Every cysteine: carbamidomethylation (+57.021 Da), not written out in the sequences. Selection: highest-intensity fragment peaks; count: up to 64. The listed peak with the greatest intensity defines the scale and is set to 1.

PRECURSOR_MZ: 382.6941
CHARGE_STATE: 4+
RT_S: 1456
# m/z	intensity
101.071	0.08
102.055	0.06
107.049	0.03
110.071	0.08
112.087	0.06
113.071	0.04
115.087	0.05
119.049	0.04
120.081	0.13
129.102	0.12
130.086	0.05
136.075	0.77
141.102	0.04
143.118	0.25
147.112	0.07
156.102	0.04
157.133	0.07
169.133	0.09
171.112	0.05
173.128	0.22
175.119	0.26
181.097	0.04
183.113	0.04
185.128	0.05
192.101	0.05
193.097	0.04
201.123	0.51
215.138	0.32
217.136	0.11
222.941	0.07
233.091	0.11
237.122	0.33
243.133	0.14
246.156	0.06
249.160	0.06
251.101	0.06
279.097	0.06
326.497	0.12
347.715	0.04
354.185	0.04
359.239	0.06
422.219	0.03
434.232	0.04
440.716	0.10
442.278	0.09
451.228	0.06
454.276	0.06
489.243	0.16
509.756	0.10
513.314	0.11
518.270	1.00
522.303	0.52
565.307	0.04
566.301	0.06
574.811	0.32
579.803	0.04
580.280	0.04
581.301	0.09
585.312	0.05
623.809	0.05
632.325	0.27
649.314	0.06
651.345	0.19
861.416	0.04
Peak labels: 102.055 -> immonium E; 112.087 -> immonium R-NH3; 120.081 -> immonium F; 136.075 -> immonium Y; 143.118 -> internal IG-CO; 171.112 -> internal IG; 175.119 -> y1; 237.122 -> a2; 251.101 -> internal YD-CO; 279.097 -> internal YD; 451.228 -> y3; 509.756 -> y8-NH3++; 518.270 -> y8++; 566.301 -> y9-NH3++; 574.811 -> y9++; 623.809 -> y10-NH3++; 632.325 -> y10++
Peptide: TYDIGNRKEFER
Probability: 0.99
Theoretical neutral mass: 1526.7478 Da; Precursor error: -0.3 ppm; Precursor neutral mass: 1526.747 Da

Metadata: Biological source: Homo sapiens. Recorded for this sample: material: ejaculated spermatozoa. The proteins underwent trypsin digestion. The peptide ions were fragmented by HCD.